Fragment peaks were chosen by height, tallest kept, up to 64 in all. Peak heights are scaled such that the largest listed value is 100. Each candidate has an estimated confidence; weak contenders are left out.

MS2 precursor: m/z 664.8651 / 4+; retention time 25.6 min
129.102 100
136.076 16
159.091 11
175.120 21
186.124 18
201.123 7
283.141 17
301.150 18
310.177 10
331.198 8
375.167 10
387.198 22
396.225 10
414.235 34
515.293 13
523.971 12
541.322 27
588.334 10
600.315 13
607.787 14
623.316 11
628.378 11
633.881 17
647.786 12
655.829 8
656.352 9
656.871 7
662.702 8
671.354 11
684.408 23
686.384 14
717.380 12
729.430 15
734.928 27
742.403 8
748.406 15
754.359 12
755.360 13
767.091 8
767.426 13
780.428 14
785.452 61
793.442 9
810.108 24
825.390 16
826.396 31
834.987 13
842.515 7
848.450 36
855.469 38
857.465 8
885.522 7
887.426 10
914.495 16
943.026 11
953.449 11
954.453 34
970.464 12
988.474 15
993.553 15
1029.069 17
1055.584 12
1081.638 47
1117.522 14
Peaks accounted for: 175.120 -> y1+ +R; 387.198 -> y3+ +PD; 515.293 -> y4+ +K; 628.378 -> y5+ +L; 729.430 -> y6+ +T; 842.515 -> y7+ +L; 1081.638 -> y10+ +PAA; 541.322 -> y10++; 633.881 -> y12++ +GK; 684.408 -> y13++ +T; 734.928 -> y14++ +T; 785.452 -> y15++ +T; 523.971 -> y15+++; 834.987 -> y16++ +V; 885.522 -> y17++ +T; 943.026 -> y18++ +D; 993.553 -> y19++ +T; 662.702 -> y19+++; 1029.069 -> y20++ +A; 686.384 -> y20+++; 748.406 -> y21+++ +W; 301.150 -> b3+ +DGK; 414.235 -> b4+ +I; 600.315 -> b5+ +W; 671.354 -> b6+ +A; 887.426 -> b8+ +TD; 988.474 -> b9+ +T; 283.141 -> b3-H2O+; 396.225 -> b4-H2O+; 970.464 -> b9-H2O+; 186.124 -> int(GK); 201.123 -> int(TV); 159.091 -> imm W
First choice: DGKIWATDTVTTTGKPAALTLKPDR
Confidence: confident
Lower-ranked matches: -
Mods: none; Elemental formula: C117H194N32O38; Theoretical neutral mass: 2655.4232 Da; Precursor error: +3.1 ppm; Explained intensity: 52%; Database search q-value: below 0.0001; Taxon: Akkermansia muciniphila; Observed mass: 2655.431 Da; Order not fixed by the main ion series: D1-K3, G14-K15, P16-A18, P23-D24

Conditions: Source organism: Akkermansia muciniphila ATCC BAA-835. Sample conditions: strain: MucT (ATCC BAA-835); material: cells; medium: basal medium; treatment: vehicle control; time: 21 h. The protease here was trypsin. The mass spectrometer used was Orbitrap Exploris 480, with HCD as the fragmentation method.